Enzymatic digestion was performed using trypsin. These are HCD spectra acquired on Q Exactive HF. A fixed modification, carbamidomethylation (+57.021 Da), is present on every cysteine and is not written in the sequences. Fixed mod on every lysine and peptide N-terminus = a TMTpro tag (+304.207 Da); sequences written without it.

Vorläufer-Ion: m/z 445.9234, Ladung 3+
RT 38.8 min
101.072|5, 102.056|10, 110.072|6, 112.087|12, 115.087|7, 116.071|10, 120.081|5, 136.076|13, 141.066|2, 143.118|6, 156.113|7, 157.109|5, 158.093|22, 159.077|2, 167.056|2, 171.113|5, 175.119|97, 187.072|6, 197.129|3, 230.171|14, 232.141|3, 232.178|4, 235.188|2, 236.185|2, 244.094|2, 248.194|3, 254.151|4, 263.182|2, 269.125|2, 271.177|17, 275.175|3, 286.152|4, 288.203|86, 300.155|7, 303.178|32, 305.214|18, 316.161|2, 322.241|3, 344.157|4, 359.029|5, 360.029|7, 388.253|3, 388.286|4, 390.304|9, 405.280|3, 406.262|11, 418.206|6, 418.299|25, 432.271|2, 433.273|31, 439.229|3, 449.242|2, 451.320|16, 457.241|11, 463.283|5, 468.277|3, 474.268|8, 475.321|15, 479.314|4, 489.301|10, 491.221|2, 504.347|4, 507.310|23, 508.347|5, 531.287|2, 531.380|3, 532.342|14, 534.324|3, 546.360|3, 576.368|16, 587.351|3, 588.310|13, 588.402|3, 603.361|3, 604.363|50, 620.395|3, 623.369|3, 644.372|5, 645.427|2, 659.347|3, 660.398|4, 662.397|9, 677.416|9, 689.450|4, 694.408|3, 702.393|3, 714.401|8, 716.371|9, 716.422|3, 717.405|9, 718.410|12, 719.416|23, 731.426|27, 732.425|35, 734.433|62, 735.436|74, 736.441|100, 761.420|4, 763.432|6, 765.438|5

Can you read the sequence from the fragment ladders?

The precursor ion at m/z 445.9234 carries charge 3+, so its neutral mass is 1334.748 Da.

y series, read from the C-terminus, beginning at water plus a proton (19.018):
y1 175.119: +156.101 = R
y2 303.178: +128.059 = Q
y3 418.206: +115.028 = D
y4 531.287: +113.081 = L/I
y5 588.310: +57.023 = G
y6 659.347: +71.037 = A
y7 716.371: +57.024 = G
From the end of the y ladder to the whole peptide (MH+): 619.38 = an unread stretch

b ions in order from the N-terminus, measured from a proton (1.007):
b1 406.262: +405.255 = T with the terminal +304.21
b2 507.310: +101.048 = T
b3 620.395: +113.085 = L/I
b4 677.416: +57.021 = G

Matched peptide: TTIGAGLDQR. Calculated mass: 1334.748 Da. The mass differences alone cannot distinguish L from I.

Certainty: near certain, 99%
Marked peaks: 175.119 is y1, 303.178 is y2, 418.206 is y3, 531.287 is y4, 588.310 is y5, 659.347 is y6, 716.371 is y7, 406.262 is b1, 507.310 is b2, 620.395 is b3, 677.416 is b4, 157.109 is y1-H2O, 158.093 is y1-NH3, 286.152 is y2-NH3, 457.241 is y9-NH3++, 489.301 is b2-H2O, 479.314 is a2, 101.072 is Imm-Q, 112.087 is Imm-R-NH3, 305.214 is cleaved tag